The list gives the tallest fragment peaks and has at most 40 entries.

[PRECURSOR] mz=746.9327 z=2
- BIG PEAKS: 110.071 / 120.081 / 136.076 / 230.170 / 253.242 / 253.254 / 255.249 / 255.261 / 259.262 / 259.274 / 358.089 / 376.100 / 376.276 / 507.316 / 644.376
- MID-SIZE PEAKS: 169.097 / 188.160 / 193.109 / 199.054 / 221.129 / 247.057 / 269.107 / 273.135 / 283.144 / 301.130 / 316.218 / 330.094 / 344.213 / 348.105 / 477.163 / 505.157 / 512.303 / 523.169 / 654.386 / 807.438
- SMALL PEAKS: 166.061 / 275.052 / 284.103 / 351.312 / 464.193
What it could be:
- [+229.1629]-NPALVDFMK[+229.1629] (98%)
Modified residues: a TMT 6/10/11-plex tag on the N-terminus and a TMT 6/10/11-plex tag on K9 | Elemental formula: C63[13C]8H115N13[15N]2O17S | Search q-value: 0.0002 | From protein: alpha-L-fucosidase (MGAL_10B027816, A0A8B6FY47) | Position in protein: 76-84 | Taxon: Mytilus galloprovincialis | Residues the ladder does not order: P2-A3, L4-D6
Assigned peaks: 376.276 -> y1; 507.316 -> y2; 654.386 -> y3; 344.213 -> b1; 512.303 -> b3; 316.218 -> a1; 120.081 -> imm(F); 230.170 -> whole tag

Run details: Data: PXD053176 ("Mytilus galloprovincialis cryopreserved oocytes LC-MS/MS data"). Material from Mytilus galloprovincialis was analysed. Proteins were subjected to digestion with trypsin. MS/MS acquired on LTQ Orbitrap Elite.